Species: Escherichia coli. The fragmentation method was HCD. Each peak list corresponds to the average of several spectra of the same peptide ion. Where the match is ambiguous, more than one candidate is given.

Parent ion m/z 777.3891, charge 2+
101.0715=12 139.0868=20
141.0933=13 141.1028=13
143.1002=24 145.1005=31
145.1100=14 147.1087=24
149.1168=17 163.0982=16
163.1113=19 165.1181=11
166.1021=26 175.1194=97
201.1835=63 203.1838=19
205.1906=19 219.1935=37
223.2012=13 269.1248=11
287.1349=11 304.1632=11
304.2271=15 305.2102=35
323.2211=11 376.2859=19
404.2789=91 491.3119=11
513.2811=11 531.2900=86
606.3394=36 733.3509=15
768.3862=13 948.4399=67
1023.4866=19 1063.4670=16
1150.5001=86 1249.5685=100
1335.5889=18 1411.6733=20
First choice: (itraq8)-VSDSQSDQVER
Confidence: 0.99
Next best: none close
Molecular formula: C55[13C]7H104N19[15N]O26
Calculated mass: 1552.7636 Da
Cleavages seen: 7 of 10
Fragment matches: 101.0715: Imm-Q, 175.1194: y1+, 287.1349: y2-NH3+, 304.1632: y2+, 305.2102: tag ion, 376.2859: a1+, 404.2789: b1+, 491.3119: b2+, 513.2811: y4-H2O+, 531.2900: y4+, 606.3394: b3+, 733.3509: y6+, 768.3862: prec-H2O++, 948.4399: y8+, 1023.4866: b7+, 1063.4670: y9+, 1150.5001: y10+